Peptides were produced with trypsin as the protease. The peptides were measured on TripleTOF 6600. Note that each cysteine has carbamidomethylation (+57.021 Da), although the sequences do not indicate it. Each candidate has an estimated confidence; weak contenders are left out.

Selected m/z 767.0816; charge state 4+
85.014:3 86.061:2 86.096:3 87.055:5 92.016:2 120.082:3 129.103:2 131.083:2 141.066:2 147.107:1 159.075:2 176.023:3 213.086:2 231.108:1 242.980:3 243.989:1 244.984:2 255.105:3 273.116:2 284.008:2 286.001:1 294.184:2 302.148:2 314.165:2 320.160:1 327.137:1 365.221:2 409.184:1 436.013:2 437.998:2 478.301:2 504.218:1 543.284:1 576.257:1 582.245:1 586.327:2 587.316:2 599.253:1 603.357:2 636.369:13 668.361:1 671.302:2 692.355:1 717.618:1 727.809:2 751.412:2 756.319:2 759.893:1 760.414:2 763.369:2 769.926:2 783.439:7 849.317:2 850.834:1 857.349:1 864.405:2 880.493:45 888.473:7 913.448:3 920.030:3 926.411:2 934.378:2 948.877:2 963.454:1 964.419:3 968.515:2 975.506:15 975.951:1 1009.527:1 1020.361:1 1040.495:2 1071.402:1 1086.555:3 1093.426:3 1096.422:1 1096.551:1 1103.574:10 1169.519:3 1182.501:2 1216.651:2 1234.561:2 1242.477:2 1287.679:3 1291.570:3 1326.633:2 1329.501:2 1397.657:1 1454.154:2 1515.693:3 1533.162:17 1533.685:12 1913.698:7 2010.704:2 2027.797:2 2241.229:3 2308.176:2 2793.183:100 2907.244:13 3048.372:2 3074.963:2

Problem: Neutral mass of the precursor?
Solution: 3064.297 Da; that is (m/z − 1.00728) times 4.

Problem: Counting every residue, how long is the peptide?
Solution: Number of residues: 27.

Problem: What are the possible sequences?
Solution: GTNPDNEEEEMERHADDSEPFSALAFK
Est. probability: 99%

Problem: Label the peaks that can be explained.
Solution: 294.184 y2, 365.221 y3, 478.301 y4, 636.369 y6, 783.439 y7, 880.493 y8, 1009.527 y9, 1096.551 y10, 1326.633 y12, 1397.657 y13, 975.951 y17²⁺, 1040.495 y18²⁺, 1169.519 y20²⁺, 2793.183 y24, 2907.244 y25, 159.075 b2, 273.116 b3, 599.253 b6, 1093.426 b19²⁺, 129.103 y1-H2O, 141.066 b2-H2O, 255.105 b3-H2O, 1020.361 b18-NH3²⁺, 131.083 a2, 1533.162 precursor²⁺, 213.086 internal PD, 587.316 internal PFSALA, 86.096 L/I immonium, 87.055 N immonium, 120.082 F immonium

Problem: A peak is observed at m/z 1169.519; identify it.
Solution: Peak at m/z 1169.519, assigned y20²⁺: the last 20 residues (EEEMERHADDSEPFSALAFK), charge 2+.

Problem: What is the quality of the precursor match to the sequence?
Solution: The computed m/z is 767.0821; the error is therefore -0.6 ppm.

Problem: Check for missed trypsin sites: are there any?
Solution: 1 in total, after R13.

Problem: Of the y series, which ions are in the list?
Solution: y2, y3, y4, y6, y7, y8, y9, y10, y12, y13, y17, y18, y20, y24 and y25.